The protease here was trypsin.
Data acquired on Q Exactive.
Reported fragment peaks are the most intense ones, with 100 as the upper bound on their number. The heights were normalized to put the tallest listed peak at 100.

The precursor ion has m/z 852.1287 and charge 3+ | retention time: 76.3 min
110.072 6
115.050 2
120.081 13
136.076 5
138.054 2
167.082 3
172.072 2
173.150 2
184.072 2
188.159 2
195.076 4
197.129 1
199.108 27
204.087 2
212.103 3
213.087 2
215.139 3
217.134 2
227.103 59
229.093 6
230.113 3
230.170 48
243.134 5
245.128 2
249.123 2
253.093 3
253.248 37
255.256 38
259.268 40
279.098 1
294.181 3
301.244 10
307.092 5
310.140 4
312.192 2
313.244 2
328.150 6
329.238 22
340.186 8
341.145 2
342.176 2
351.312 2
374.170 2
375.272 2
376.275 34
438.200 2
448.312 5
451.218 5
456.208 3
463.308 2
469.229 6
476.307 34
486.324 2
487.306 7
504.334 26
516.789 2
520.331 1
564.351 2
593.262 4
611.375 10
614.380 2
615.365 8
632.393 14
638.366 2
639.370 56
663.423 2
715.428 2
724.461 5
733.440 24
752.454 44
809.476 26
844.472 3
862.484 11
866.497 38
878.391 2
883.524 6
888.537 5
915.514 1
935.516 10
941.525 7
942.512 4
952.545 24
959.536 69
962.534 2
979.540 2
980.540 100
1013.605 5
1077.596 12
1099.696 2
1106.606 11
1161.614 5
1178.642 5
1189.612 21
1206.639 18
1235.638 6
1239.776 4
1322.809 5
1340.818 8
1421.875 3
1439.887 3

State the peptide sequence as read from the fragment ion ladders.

The uncharged mass of the precursor at m/z 852.1287 (3+) is 2553.364 Da.

y series | from C-terminus | start H2O + H+ (19.018):
y1 376.275: +357.257 = K(+229.16)
y2 504.334: +128.059 = Q
y3 632.393: +128.059 = Q
y4 733.440: +101.047 = T
y5 862.484: +129.044 = E
y6 959.536: +97.052 = P
y7 1106.606: +147.070 = F
y8 1235.638: +129.032 = E
Step from the last y ion to MH+: 1318.73 = a gap that this step does not resolve

Take a proton (1.007) as the start and read the b series from the N-terminus:
b1 329.238: +328.231 = V with the terminal +229.16
b2 476.307: +147.069 = F
b3 639.370: +163.063 = Y
b4 752.454: +113.084 = L/I
b5 809.476: +57.022 = G
b6 866.497: +57.021 = G
b7 980.540: +114.043 = N
b8 1077.596: +97.056 = P
b9 1206.639: +129.043 = E

b 1206.639 plus y 1235.638 differs from the neutral mass plus two protons by 113.10 = L/I

The sequence assigned to this spectrum is (+229.16)-VFYLGGNPEIEFPETQQK(+229.16), and its computed mass is 2553.352 Da. The ladders do not distinguish L from I.

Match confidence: almost certain
What each peak is: y1 (376.28), y2 (504.33), y3 (632.39), y4 (733.44), y5 (862.48), y6 (959.54), y7 (1106.61), y8 (1235.64), b1 (329.24), b2 (476.31), b3 (639.37), b4 (752.45), b5 (809.48), b6 (866.50), b7 (980.54), b8 (1077.60), b9 (1206.64), y2-18 (486.32), y2-17 (487.31), y3-18 (614.38), y3-17 (615.37), y4-18 (715.43), y5-18 (844.47), y6-18 (941.53), y6-17 (942.51), b7-18 (962.53), b9-17 (1189.61), a1 (301.24), a2 (448.31), a3 (611.38), a4 (724.46), a7 (952.55), a9 (1178.64), int. GG (115.05), int. GN (172.07), int. PE-28 (199.11), int. NP (212.10), int. EI-28 (215.14), int. FP-28 (217.13), int. PE (227.10), int. GGN (229.09), int. TQ (230.11), int. EI (243.13), int. FP (245.13), int. PET-18 (310.14), int. PET (328.15), int. PEI (340.19), int. NPE (341.15), int. LGGN (342.18), int. EFP (374.17), int. PETQ (456.21), int. PEIE (469.23), F immonium (120.08), Y immonium (136.08), tag ion (230.17)
Probably co-isolated: (+229.16)-AEK(+229.16)PELLTVILPQSLSK(+229.16)/3 at m/z 851.87, with y2 (463.31), y4 (663.42), y6 (888.54), b5 (1013.61), b7 (1239.78), b8 (1340.82), b9 (1439.89)